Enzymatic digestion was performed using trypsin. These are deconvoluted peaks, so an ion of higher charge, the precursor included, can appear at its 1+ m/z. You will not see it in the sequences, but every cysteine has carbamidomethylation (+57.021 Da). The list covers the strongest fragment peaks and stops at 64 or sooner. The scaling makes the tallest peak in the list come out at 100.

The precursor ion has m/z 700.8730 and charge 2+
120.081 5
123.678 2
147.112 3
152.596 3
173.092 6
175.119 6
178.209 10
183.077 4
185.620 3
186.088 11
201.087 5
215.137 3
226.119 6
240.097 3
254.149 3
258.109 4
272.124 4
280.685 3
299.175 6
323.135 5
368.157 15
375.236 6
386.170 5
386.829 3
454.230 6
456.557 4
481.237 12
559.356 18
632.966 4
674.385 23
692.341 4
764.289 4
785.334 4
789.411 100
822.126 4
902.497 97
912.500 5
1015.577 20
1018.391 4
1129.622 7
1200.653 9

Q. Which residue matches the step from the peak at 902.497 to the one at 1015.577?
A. Between the peaks lies a gap of 113.080, matching leucine or isoleucine (L/I), for which the residue mass is 113.084.

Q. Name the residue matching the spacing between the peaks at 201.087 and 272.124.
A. Peak-to-peak difference 71.037; matches alanine (A), residue mass 71.037.

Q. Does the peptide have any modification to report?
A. Yes, the peptide carries deamidation on N7.

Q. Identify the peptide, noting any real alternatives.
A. EAANLLN[Deamidated]DALSIR (confidence 0.99)

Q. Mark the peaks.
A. a2 173.092 | y1 175.119 | b2-H2O 183.077 | AN internal 186.088 | b2 201.087 | b3 272.124 | b4-H2O 368.157 | y3 375.236 | b4 386.170 | b5-H2O 481.237 | y5 559.356 | y6 674.385 | y7 789.411 | y8 902.497 | y9 1015.577 | y10 1129.622 | y11 1200.653

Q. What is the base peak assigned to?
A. Assignment for m/z 789.411: y7, i.e. the last 7 residues (NDALSIR), charge 1+.